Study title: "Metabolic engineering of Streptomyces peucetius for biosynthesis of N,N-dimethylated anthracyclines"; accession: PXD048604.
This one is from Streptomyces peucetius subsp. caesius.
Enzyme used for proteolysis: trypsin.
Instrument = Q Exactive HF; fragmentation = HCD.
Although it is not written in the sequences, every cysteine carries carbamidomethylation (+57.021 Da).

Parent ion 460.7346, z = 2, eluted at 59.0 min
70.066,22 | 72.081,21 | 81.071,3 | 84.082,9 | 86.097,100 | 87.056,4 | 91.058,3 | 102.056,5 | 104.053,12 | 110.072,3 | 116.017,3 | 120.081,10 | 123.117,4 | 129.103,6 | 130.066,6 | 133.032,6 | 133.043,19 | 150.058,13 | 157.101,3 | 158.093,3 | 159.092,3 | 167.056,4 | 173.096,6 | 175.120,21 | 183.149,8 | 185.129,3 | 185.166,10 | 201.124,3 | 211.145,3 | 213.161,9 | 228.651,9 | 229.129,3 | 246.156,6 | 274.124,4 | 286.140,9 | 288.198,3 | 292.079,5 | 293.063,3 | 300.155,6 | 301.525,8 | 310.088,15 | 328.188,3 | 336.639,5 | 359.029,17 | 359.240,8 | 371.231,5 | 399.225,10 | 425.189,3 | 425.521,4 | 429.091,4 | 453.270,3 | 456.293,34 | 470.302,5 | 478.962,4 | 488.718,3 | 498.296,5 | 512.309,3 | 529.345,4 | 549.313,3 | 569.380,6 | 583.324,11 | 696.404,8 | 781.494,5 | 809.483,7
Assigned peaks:
72.081 → Imm-V
86.097 → Imm-L/I
104.053 → Imm-M
133.043 → Imm-C(cam)
150.058 → y1
185.166 → a2
213.161 → b2
286.140 → int(ADV)
292.079 → y2-H2O
300.155 → int(LAD)
310.088 → y2
328.188 → int(DVL)
371.231 → a4
399.225 → b4
470.302 → a5
498.296 → b5
Peptide: VLADVLCM
Assignment confidence: 98%
Mods: only the fixed ones; Chemical formula: C39H69N9O12S2; Calculated mass: 919.4507 Da; Intensity explained: 45%; Cleavages seen: 5 of 7; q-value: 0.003; Neutral mass: 919.455 Da; Order not fixed by the main ion series: V1-L2, A3-D4